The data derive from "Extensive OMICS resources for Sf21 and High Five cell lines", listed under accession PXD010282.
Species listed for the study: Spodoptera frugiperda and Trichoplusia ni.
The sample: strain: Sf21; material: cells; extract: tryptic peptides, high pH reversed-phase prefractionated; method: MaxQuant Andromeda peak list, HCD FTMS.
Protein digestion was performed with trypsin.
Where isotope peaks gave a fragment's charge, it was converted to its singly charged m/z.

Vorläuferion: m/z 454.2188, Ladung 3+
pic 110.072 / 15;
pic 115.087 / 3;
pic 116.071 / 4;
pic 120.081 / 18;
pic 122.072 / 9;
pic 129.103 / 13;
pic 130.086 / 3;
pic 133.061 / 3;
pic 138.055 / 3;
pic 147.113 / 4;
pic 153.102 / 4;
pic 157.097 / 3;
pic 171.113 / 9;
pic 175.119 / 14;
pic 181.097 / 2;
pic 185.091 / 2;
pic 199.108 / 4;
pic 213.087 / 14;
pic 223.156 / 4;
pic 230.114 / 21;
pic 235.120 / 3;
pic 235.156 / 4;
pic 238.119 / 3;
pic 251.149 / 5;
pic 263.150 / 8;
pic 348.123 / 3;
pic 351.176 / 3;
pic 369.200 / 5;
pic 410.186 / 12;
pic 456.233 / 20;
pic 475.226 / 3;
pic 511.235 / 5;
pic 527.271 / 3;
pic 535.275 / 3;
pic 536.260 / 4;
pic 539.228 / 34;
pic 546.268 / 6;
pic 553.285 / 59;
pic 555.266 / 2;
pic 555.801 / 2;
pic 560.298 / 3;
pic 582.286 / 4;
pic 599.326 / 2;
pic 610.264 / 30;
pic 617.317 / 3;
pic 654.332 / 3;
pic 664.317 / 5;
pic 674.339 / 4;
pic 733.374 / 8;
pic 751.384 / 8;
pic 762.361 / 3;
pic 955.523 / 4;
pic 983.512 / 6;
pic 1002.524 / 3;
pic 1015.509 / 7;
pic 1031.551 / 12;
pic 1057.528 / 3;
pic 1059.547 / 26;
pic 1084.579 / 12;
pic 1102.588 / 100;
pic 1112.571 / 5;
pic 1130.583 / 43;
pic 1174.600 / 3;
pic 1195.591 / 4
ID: (fo)-HLMEAPTPSGHR (confidence 70%)
Observed mass: 1359.635 Da
Peaks accounted for: 110.072 immonium H, 175.119 y1, 251.149 a2, 369.200 y3, 410.186 b3, 456.233 y4, 511.235 a4, 535.275 y5-H2O, 536.260 y5-NH3, 539.228 b4, 553.285 y5, 610.264 b5, 654.332 y6, 733.374 y7-H2O, 751.384 y7, 1195.591 y11